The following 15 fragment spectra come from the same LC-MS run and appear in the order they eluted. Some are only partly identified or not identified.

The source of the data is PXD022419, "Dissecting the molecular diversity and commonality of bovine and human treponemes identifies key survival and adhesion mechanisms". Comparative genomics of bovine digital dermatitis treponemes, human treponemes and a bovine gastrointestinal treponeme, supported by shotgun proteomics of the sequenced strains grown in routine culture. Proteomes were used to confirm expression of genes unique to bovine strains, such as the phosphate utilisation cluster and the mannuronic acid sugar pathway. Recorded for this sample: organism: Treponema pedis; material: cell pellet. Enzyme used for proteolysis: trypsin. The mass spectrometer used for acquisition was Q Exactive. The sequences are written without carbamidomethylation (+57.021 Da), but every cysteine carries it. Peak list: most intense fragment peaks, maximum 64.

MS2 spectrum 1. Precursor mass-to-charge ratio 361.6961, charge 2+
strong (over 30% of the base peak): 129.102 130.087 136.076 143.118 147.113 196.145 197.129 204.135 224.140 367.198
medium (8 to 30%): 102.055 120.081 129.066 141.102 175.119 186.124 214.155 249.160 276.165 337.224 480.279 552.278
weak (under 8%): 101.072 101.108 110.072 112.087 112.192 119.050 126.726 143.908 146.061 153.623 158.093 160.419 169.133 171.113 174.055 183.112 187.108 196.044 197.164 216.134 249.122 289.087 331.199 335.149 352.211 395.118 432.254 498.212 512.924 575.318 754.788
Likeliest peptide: no reliable match
Observed mass: 721.378 Da

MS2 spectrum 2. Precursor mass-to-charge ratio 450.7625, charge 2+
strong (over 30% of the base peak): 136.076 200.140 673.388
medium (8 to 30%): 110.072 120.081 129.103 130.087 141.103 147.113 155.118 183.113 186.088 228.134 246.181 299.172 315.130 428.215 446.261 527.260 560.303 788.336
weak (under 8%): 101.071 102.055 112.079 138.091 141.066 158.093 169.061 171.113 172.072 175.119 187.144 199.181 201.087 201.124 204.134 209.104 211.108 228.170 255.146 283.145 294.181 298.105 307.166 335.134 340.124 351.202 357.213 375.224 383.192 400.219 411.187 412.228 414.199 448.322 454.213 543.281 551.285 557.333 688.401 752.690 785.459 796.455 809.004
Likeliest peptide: none found
Observed mass: 899.510 Da

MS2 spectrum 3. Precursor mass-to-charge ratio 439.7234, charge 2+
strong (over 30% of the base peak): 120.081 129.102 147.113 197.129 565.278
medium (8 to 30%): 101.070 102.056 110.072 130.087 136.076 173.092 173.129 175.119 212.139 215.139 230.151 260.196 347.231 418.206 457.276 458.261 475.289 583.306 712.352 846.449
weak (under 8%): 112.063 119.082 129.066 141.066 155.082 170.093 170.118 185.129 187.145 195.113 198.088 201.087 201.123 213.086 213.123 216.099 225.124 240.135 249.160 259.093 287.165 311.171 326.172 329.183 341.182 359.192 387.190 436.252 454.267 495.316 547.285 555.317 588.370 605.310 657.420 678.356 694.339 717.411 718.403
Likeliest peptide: EALFGGER
Estimated probability: 0.50
Observed mass: 877.432 Da
Assignments: 102.056 -> a1, 120.081 -> F immonium, 173.092 -> a2, 175.119 -> y1, 201.087 -> b2, 418.206 -> y4, 565.278 -> y5, 678.356 -> y6

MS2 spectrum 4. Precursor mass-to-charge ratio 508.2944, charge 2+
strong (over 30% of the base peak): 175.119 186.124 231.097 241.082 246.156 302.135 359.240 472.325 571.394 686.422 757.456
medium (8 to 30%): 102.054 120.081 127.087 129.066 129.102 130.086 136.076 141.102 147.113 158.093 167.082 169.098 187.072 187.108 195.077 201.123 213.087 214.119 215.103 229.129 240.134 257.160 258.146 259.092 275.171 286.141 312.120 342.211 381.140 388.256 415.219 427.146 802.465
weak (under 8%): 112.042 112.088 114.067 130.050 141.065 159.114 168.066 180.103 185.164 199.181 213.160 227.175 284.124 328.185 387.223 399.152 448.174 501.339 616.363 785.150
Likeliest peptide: NVSVDIIQK
Estimated probability: 0.95
Formula: C44H78N12O15
Protein: Chromosomal replication initiator protein DnaA (dnaA, S6A7Q6)
Position in protein: 364-372
Observed mass: 1014.574 Da
Assignments: 129.102 -> y1-H2O, 130.086 -> y1-NH3, 147.113 -> y1, 186.124 -> a2, 214.119 -> b2, 257.160 -> y2-H2O, 258.146 -> y2-NH3, 275.171 -> y2, 284.124 -> b3-NH3, 388.256 -> y3, 501.339 -> y4, 616.363 -> y5, 802.465 -> y7
Likely co-fragmented peptide: EEADVLIAR, charge 2, m/z 508.28; its peaks: 175.119 -> y1, 246.156 -> y2, 259.092 -> b2, 359.240 -> y3, 472.325 -> y4, 571.394 -> y5, 686.422 -> y6, 757.456 -> y7

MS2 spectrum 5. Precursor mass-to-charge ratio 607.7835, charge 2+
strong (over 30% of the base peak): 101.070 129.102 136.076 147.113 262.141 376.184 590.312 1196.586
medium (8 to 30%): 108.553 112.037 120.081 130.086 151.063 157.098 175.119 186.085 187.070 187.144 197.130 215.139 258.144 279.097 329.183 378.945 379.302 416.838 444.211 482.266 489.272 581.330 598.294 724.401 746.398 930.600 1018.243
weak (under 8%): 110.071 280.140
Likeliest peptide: no reliable match
Observed mass: 1213.552 Da

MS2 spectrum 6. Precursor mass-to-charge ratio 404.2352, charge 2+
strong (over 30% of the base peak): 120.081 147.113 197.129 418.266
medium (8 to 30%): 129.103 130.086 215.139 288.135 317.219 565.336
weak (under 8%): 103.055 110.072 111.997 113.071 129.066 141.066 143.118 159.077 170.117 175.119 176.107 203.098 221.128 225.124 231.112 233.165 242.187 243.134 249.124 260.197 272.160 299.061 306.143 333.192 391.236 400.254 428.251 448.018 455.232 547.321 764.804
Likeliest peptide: ELFTGLK
Estimated probability: 0.90
Formula: C38H62N8O11
Observed mass: 806.456 Da
Assignments: 120.081 -> F immonium, 129.103 -> y1-H2O, 130.086 -> y1-NH3, 141.066 -> int TG-H2O, 147.113 -> y1, 159.077 -> int TG, 215.139 -> a2, 221.128 -> int FT-CO, 225.124 -> b2-H2O, 231.112 -> int FT-H2O, 242.187 -> y2-H2O, 243.134 -> b2, 249.124 -> int FT, 260.197 -> y2, 272.160 -> int TGL, 288.135 -> int FTG-H2O, 306.143 -> int FTG, 317.219 -> y3, 400.254 -> y4-H2O, 418.266 -> y4, 547.321 -> y5-H2O, 565.336 -> y5

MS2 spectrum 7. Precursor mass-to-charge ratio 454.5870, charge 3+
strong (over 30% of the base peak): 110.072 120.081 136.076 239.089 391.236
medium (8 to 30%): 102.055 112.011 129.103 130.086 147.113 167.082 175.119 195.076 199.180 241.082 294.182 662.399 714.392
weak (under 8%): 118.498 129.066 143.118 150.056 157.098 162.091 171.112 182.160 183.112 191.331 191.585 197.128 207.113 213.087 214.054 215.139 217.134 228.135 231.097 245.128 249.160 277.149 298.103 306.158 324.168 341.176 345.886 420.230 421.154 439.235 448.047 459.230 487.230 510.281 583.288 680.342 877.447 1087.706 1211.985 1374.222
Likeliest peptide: unidentified
Observed mass: 1360.739 Da

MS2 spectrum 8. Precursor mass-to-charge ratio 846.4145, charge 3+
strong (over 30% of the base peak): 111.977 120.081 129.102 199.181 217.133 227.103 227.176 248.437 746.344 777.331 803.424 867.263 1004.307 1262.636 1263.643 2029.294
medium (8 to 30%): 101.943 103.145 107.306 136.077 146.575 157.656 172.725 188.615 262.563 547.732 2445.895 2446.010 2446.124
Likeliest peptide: ILFNEEM(ox)PEGVPFTNDALNDKK
Estimated probability: 0.60
Observed mass: 2536.222 Da
Assignments: 120.081 -> F immonium, 129.102 -> y1-H2O, 199.181 -> a2, 227.176 -> b2, 803.424 -> y7, 1262.636 -> y11, 1263.643 -> y11 13C

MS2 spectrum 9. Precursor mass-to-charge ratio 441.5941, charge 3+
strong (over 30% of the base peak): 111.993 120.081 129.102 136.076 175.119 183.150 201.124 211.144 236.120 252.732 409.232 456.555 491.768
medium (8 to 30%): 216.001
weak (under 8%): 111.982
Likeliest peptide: no confident match
Observed mass: 1321.760 Da

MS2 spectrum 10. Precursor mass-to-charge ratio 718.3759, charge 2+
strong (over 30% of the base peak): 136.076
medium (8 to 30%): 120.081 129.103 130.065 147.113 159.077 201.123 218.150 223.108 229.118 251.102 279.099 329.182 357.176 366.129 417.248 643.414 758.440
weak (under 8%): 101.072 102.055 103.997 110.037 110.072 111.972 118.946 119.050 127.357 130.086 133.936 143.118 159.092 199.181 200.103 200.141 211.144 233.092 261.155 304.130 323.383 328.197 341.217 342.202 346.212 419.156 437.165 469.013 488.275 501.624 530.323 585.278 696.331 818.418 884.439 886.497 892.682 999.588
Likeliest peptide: no reliable match
Observed mass: 1434.737 Da

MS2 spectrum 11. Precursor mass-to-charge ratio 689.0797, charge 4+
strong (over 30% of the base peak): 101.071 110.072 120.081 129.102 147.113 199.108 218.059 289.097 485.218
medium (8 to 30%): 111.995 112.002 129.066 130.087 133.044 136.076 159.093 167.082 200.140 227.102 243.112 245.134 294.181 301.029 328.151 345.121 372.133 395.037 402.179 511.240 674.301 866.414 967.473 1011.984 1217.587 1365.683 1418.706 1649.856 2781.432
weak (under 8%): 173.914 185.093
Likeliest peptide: CGALTQTPETCGIFHLYEHMLFK
Estimated probability: 0.90
Formula: C123H185N31O35S3
Protein: Peptidase M16 domain-containing protein (TPE_0593, S6A825)
Position in protein: 64-86
Observed mass: 2752.290 Da
Assignments: 101.071 -> Q immonium, 110.072 -> H immonium, 120.081 -> F immonium, 129.066 -> int GA, 129.102 -> y1-H2O, 130.087 -> y1-NH3, 133.044 -> a1, 136.076 -> Y immonium, 147.113 -> y1, 199.108 -> int TP, 218.059 -> b2, 227.102 -> int PE, 245.134 -> int ML, 289.097 -> b3, 294.181 -> y2, 328.151 -> int TPE, 402.179 -> b4, 485.218 -> b5-H2O, 967.473 -> y7

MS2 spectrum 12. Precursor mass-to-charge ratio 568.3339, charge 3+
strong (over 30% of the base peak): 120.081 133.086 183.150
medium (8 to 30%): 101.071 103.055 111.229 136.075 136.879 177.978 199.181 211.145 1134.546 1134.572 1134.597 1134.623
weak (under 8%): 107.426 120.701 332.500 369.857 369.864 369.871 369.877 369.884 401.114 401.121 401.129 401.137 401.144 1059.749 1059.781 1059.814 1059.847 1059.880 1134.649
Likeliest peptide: not identified
Observed mass: 1701.980 Da

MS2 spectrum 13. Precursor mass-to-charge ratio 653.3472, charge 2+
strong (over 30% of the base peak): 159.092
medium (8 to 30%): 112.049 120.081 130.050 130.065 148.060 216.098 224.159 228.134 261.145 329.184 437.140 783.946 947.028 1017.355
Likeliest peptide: VQFGVSQIWLE
Estimated probability: 0.85
Formula: C62H92N14O17
Protein: DNA polymerase III subunit alpha (dnaE, S5ZTB4)
Position in protein: 1139-1149
Observed mass: 1304.680 Da
Assignments: 120.081 -> F immonium, 130.050 -> y1-H2O, 148.060 -> y1, 159.092 -> W immonium, 216.098 -> int SQ, 228.134 -> b2, 261.145 -> y2, 329.184 -> int SQI

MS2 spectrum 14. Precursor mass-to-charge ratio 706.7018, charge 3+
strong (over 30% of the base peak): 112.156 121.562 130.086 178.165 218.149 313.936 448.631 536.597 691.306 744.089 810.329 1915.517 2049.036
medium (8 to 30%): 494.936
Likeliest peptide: no reliable match
Observed mass: 2117.084 Da

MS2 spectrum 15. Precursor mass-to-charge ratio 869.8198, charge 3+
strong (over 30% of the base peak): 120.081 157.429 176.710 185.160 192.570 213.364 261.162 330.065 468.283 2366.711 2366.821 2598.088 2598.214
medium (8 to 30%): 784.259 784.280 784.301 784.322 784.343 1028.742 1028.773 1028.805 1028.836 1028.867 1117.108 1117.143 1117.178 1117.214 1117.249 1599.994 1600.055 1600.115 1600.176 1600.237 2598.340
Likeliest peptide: unassigned
Observed mass: 2606.438 Da